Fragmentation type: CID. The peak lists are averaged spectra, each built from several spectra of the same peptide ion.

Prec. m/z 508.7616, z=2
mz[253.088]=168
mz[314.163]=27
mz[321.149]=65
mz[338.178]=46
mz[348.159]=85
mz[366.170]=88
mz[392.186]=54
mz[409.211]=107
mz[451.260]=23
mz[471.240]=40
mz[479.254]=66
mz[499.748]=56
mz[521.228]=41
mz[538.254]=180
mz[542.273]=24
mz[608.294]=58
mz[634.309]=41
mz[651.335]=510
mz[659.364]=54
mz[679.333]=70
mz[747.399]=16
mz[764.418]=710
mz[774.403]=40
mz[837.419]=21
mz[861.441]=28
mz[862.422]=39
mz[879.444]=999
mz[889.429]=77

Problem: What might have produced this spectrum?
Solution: HDILEAYR
Confidence: confident
Other candidates: none in contention

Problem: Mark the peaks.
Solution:
ion	m/z
b2	253.088
internal LEA	314.163
y2-NH3	321.149
y2	338.178
b3-H2O	348.159
b3	366.170
y3-NH3	392.186
y3	409.211
a4	451.260
internal DILE	471.240
b4	479.254
prec-H2O 2+	499.748
y4-NH3	521.228
y4	538.254
b5	608.294
y5-NH3	634.309
y5	651.335
b6	679.333
y6-NH3	747.399
y6	764.418
y7-H2O	861.441
y7-NH3	862.422
y7	879.444

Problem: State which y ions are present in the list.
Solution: y2, y3, y4, y5, y6 and y7.

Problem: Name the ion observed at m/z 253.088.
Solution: The peak at m/z 253.088 is assigned to b2, which represents the first 2 residues (HD), charge 1+.